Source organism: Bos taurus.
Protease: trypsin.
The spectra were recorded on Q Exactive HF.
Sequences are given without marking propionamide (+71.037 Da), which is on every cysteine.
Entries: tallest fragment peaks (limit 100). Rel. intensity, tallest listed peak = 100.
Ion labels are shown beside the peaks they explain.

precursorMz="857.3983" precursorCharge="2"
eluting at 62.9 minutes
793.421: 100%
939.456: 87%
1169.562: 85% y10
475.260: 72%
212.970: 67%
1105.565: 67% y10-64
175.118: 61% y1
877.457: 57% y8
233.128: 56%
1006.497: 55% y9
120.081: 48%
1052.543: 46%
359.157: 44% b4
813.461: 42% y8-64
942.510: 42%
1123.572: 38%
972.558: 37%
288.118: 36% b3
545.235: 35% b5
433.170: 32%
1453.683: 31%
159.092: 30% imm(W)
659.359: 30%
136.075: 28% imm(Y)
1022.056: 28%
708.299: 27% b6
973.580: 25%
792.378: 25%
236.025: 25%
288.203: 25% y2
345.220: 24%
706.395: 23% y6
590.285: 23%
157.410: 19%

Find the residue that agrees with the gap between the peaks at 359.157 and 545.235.
Observed 186.078, residue mass 186.079, matched to tryptophan (W).

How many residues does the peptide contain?
Peptide length = 15 residues.

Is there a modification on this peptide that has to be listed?
Yes. Present: oxidation on M13.

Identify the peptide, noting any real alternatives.
TGEAWYEGNLSAM[+15.9949]LR (confidence 0.99)